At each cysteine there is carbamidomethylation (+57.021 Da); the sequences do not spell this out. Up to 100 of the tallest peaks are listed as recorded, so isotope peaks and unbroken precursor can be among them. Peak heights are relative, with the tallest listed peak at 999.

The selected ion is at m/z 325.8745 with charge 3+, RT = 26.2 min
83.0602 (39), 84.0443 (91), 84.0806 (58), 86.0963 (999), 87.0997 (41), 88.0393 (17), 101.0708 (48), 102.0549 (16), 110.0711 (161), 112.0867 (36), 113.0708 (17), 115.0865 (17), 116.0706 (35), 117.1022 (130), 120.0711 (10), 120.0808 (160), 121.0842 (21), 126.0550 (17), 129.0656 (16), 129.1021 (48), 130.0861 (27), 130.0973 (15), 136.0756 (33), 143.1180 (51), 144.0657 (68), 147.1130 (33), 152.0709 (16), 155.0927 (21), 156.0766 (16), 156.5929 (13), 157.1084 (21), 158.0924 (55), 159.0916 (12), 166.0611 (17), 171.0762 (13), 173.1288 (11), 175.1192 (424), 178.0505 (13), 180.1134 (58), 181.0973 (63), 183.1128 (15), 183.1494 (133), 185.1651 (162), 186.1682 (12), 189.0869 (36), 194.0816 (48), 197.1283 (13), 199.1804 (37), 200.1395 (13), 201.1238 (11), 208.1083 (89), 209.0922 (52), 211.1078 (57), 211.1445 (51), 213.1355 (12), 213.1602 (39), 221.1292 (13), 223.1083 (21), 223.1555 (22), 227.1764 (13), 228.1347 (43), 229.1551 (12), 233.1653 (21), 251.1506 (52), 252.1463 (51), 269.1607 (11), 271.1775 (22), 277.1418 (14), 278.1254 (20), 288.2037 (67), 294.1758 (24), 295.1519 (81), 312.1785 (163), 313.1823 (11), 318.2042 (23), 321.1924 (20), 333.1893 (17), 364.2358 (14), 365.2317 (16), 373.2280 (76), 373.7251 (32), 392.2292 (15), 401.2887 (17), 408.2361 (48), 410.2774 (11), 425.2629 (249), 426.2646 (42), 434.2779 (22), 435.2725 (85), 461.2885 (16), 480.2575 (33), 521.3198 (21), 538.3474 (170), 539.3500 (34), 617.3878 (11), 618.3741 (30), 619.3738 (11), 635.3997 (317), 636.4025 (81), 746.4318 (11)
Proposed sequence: IVQPILHR, very high, 99%
Mods: none | Formula: C45H78N14O10 | Calculated mass: 974.6025 Da | Matched intensity: 65% | Bond coverage: 6 of 7 | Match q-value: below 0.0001 | Protein: Endoplasmic reticulum oxidoreductin, putative (TGME49_300380, S8G1J8) | Residues: 123-130 | Taxon: Toxoplasma gondii | Order not fixed by the main ion series: I1-V2
What each peak is: immonium L/I 86.10, y1 175.12, y5 635.40, y3 425.26, y4 538.35, y2 312.18, a2 185.17, immonium H 110.07, internal PI-CO 183.15, immonium Q-NH3 84.04, y5 isotope 636.40, y2-NH3 295.15, y1-NH3 158.09, internal LH 251.15, internal PI 211.14, immonium Q 101.07, y3-NH3 408.24, internal VQ 228.13, y3 isotope 426.26, immonium L/I isotope 87.10, b2 213.16, internal IL-CO 199.18, immonium R-NH3 112.09, y4 isotope 539.35, y5-NH3 618.37, y5(2+) 318.20, internal LH-CO 223.16, y1-H2O 157.11, y4-NH3 521.32, internal PILH 461.29, internal ILH 364.24, internal VQ-CO 200.14, internal IL 227.18, y2(2+) 156.59, a2 isotope 186.17, y3(2+) 213.14, y5-NH3 isotope 619.37, y6-NH3 746.43, y2 isotope 313.18

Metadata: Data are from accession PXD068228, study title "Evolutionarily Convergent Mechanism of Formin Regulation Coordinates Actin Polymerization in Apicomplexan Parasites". Taxon: Toxoplasma gondii ME49. The enzyme used for digestion was trypsin. Run on Orbitrap Eclipse.